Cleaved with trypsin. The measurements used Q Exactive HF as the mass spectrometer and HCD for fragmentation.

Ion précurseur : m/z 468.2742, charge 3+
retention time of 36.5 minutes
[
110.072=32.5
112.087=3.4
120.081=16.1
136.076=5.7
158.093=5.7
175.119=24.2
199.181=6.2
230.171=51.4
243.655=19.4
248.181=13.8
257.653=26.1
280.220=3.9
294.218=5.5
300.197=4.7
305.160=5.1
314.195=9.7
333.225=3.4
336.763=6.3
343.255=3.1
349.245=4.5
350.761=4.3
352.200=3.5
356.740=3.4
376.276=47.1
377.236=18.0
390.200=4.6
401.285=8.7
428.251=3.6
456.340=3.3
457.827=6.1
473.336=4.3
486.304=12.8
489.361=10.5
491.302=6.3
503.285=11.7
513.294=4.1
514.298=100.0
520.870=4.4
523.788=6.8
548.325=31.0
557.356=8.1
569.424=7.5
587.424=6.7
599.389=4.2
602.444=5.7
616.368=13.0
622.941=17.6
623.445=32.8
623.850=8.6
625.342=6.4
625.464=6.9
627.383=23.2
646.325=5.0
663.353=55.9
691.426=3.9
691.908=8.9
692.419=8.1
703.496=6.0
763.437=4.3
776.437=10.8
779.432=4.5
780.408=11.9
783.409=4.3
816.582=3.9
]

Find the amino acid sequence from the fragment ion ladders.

Precursor at m/z 468.2742 and 3+, hence neutral mass 1401.801 Da.

Take water plus a proton (19.018) as the start and read the y series from the C-terminus:
y1 376.276: +357.258 = K(+229.16)
y2 491.302: +115.026 = D
y3 548.325: +57.023 = G
y4 663.353: +115.028 = D
y5 776.437: +113.084 = L/I
The gap from the last y ion to the whole peptide (MH+) is 626.37, which corresponds to a gap of unknown composition

b ladder, read from the N-terminal end, beginning with a proton (1.007):
b1 377.236: +376.229 = F with the terminal +229.16
b2 514.298: +137.062 = H
b3 627.383: +113.085 = L/I

The peptide in the match is [TMT6plex]-FHLIDGDK[TMT6plex], at 1401.802 Da by calculation. Caveat: nothing in these steps tells L from I.

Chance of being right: 99%
Annotated peaks: y1 at 376.276; y2 at 491.302; y3 at 548.325; y4 at 663.353; y5 at 776.437; b1 at 377.236; b2 at 514.298; b2^2 at 257.653; b3 at 627.383; b3^2 at 314.195; b5^2 at 428.251; y4-NH3 at 646.325; a1 at 349.245; a2 at 486.304; a3 at 599.389; H immonium at 110.072; F immonium at 120.081; cleaved tag at 230.171